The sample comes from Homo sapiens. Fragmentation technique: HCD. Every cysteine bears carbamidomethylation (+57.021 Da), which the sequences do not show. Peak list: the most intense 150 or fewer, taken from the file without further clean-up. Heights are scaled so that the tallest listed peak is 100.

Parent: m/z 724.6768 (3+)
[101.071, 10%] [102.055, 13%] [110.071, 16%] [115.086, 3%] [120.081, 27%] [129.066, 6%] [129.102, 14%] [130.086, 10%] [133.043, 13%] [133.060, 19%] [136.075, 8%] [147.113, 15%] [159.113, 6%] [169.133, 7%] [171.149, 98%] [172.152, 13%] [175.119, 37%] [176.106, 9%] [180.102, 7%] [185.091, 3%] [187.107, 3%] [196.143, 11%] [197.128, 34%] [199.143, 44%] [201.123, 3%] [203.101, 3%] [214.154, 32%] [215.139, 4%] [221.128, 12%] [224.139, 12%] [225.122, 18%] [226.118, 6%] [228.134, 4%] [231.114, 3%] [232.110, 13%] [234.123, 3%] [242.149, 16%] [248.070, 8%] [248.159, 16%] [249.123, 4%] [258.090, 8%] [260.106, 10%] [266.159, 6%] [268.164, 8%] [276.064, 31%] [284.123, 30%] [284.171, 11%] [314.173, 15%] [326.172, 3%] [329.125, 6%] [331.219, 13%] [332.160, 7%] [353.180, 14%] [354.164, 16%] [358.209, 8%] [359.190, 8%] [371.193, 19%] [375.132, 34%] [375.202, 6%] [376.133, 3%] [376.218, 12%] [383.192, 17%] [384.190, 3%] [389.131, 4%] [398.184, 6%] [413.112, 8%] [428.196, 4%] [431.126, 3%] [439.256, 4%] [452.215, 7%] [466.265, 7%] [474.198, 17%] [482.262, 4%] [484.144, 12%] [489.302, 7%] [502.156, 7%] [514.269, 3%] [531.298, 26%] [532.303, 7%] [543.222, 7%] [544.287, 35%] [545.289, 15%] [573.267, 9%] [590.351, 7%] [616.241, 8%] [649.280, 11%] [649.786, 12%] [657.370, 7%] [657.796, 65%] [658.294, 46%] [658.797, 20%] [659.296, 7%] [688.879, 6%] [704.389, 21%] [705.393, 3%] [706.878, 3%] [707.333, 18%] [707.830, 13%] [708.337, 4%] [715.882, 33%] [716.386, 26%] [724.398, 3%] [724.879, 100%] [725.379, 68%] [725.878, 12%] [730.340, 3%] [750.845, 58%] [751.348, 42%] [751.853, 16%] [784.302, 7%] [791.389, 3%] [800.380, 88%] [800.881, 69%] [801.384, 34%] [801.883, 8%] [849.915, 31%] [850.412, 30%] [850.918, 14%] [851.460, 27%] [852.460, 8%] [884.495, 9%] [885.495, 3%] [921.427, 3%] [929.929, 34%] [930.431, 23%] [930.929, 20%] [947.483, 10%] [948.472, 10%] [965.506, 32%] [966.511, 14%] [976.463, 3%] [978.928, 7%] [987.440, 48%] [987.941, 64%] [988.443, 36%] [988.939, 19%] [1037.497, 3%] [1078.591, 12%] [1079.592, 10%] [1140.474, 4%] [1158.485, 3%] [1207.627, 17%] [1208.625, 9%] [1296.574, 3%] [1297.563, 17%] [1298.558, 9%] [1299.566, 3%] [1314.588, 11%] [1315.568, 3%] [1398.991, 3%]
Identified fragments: y_1 = 175.119 | y_2 = 331.219 | y_4 = 531.298 | y_10 = 1314.588 | y_10^2 = 657.796 | y_11^2 = 707.333 | y_12^2 = 750.845 | y_13^2 = 800.380 | y_14^2 = 849.915 | y_15^2 = 929.929 | y_16^2 = 987.440 | b_2 = 199.143 | b_3 = 314.173 | b_4 = 474.198 | b_5 = 573.267 | y_4-NH3 = 514.269 | y_6-NH3 = 730.340 | y_10-H2O = 1296.574 | y_10-NH3 = 1297.563 | y_10-NH3^2 = 649.280 | y_16-NH3^2 = 978.928 | a_2 = 171.149 | internal VS-CO = 159.113 | internal VP-CO = 169.133 | internal VS = 187.107 | internal VP = 197.128 | internal CV-CO = 232.110 | internal DC-CO = 248.070 | internal PC = 258.090 | internal CV = 260.106 | internal DC = 276.064 | internal VDC = 375.132 | imm(E) = 102.055 | imm(F) = 120.081 | imm(C(cam)) = 133.043 | imm(Y) = 136.075 | a_2 iso1 = 172.152 | internal VDC iso1 = 376.133 | y_4 iso1 = 532.303 | y_10-NH3^2 iso1 = 649.786 | y_10^2 iso1 = 658.294 | y_10^2 iso2 = 658.797 | y_10^2 iso3 = 659.296 | y_11^2 iso1 = 707.830 | y_11^2 iso2 = 708.337 | y_12^2 iso1 = 751.348 | y_12^2 iso2 = 751.853 | y_13^2 iso1 = 800.881 | y_13^2 iso2 = 801.384 | y_13^2 iso3 = 801.883 | y_14^2 iso1 = 850.412 | y_14^2 iso2 = 850.918 | y_15^2 iso1 = 930.431 | y_15^2 iso2 = 930.929 | y_16^2 iso1 = 987.941 | y_16^2 iso2 = 988.443 | y_16^2 iso3 = 988.939 | y_10-NH3 iso1 = 1298.558 | y_10-NH3 iso2 = 1299.566
ID: VVDCVVSVPCFYTDAERR, 99%
Molecular formula: C93H146N26O30S2
Precursor mass error: -2.5 ppm
Backbone bonds with an ion: 10 of 17
Organism: Homo sapiens
Precursor neutral mass: 2171.009 Da
Residues whose order the peaks leave open: P9-D14, A15-E16
Probable co-eluting peptide: QLEINFNTLQTK (2+), giving y_1 = 147.113 | b_2 = 242.149 | y_2 = 248.159 | b_3 = 371.193 | y_3 = 376.218 | y_4 = 489.302 | y_5 = 590.351 | y_6 = 704.389 | y_7 = 851.460 | y_8 = 965.506 | y_9 = 1078.591 | y_10 = 1207.627